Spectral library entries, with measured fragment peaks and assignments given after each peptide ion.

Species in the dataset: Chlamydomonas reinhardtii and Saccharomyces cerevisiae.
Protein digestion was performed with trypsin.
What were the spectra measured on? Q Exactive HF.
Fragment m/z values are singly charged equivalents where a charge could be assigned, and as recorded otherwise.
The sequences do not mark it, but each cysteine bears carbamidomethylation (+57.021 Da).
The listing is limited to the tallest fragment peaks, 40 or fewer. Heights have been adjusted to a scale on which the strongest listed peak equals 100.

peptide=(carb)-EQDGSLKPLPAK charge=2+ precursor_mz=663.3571
	mz 101.071, relInt 32, assignment immonium Q
	mz 102.055, relInt 27, assignment immonium E
	mz 103.022, relInt 14
	mz 103.039, relInt 32
	mz 110.072, relInt 14
	mz 120.081, relInt 14
	mz 129.066, relInt 15
	mz 129.102, relInt 77, assignment y1-H2O
	mz 130.087, relInt 28, assignment y1-NH3
	mz 134.994, relInt 20
	mz 136.076, relInt 19
	mz 145.061, relInt 25, assignment a1
	mz 147.113, relInt 60, assignment y1
	mz 173.056, relInt 44, assignment b1
	mz 174.056, relInt 17
	mz 175.120, relInt 53
	mz 178.053, relInt 32
	mz 201.123, relInt 24, assignment y2-NH3
	mz 210.026, relInt 59
	mz 240.097, relInt 22
	mz 244.093, relInt 17
	mz 301.116, relInt 14, assignment b2
	mz 315.203, relInt 100, assignment y3
	mz 391.125, relInt 26
	mz 483.269, relInt 39
	mz 501.279, relInt 23
	mz 525.340, relInt 69, assignment y5
	mz 592.275, relInt 16
	mz 645.330, relInt 15
	mz 653.434, relInt 16, assignment y6
	mz 660.327, relInt 17
	mz 670.458, relInt 17
	mz 714.451, relInt 15
	mz 792.400, relInt 16
	mz 910.574, relInt 25, assignment y9
	mz 1025.603, relInt 25, assignment y10
	mz 1063.554, relInt 29
	mz 1136.634, relInt 22, assignment y11-NH3
	mz 1264.687, relInt 14
	mz 1282.702, relInt 15
Confidence: 90%

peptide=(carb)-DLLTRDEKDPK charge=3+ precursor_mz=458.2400
	mz 103.039, relInt 4
	mz 120.081, relInt 4
	mz 123.117, relInt 8
	mz 129.102, relInt 29, assignment y1-H2O
	mz 130.086, relInt 8, assignment y1-NH3
	mz 131.045, relInt 8, assignment a1
	mz 136.075, relInt 4
	mz 147.113, relInt 22, assignment y1
	mz 159.040, relInt 9, assignment b1
	mz 175.119, relInt 8
	mz 185.165, relInt 3
	mz 199.180, relInt 4
	mz 201.123, relInt 18
	mz 216.123, relInt 47
	mz 226.119, relInt 3
	mz 226.155, relInt 17, assignment y2-H2O
	mz 229.118, relInt 5
	mz 244.121, relInt 19
	mz 244.166, relInt 100, assignment y2
	mz 272.124, relInt 17, assignment b2
	mz 274.187, relInt 12
	mz 373.174, relInt 7, assignment internal DEK
	mz 403.230, relInt 5
	mz 556.275, relInt 3, assignment b9-H2O 2+
	mz 630.317, relInt 5
	mz 644.302, relInt 3
	mz 727.332, relInt 4
	mz 743.411, relInt 4
	mz 745.346, relInt 31
	mz 757.385, relInt 5, assignment b6
	mz 840.417, relInt 9
	mz 858.432, relInt 43, assignment a7
	mz 886.435, relInt 3, assignment b7
	mz 953.512, relInt 4
	mz 971.517, relInt 27
	mz 1068.530, relInt 3
	mz 1086.542, relInt 10
	mz 1101.595, relInt 7, assignment y9
	mz 1112.524, relInt 9, assignment b9-NH3
	mz 1129.549, relInt 17, assignment b9
Confidence: 85%

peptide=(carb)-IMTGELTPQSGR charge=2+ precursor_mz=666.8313
	mz 103.021, relInt 8
	mz 103.039, relInt 11
	mz 104.053, relInt 18, assignment immonium M
	mz 120.081, relInt 18
	mz 129.102, relInt 57, assignment a1
	mz 131.071, relInt 9
	mz 133.086, relInt 66
	mz 134.993, relInt 13
	mz 136.076, relInt 15
	mz 140.107, relInt 8
	mz 147.113, relInt 10
	mz 157.097, relInt 46, assignment b1
	mz 157.134, relInt 9
	mz 169.134, relInt 9
	mz 173.129, relInt 16
	mz 175.119, relInt 26, assignment y1
	mz 177.113, relInt 19
	mz 178.053, relInt 13
	mz 201.124, relInt 23
	mz 205.101, relInt 9, assignment internal MT-CO
	mz 210.026, relInt 12
	mz 233.096, relInt 8, assignment internal MT
	mz 288.142, relInt 19
	mz 359.029, relInt 15
	mz 389.183, relInt 9, assignment b3
	mz 419.160, relInt 11, assignment internal MTGE
	mz 428.196, relInt 18, assignment b4-H2O
	mz 485.284, relInt 29
	mz 544.281, relInt 100, assignment y5
	mz 645.332, relInt 54, assignment y6
	mz 689.372, relInt 20
	mz 758.416, relInt 40, assignment y7
	mz 776.404, relInt 25
	mz 834.393, relInt 10
	mz 847.440, relInt 17
	mz 887.461, relInt 15, assignment y8
	mz 918.479, relInt 9
	mz 944.477, relInt 58, assignment y9
	mz 1045.527, relInt 39, assignment y10
	mz 1176.568, relInt 15, assignment y11
Confidence: 90%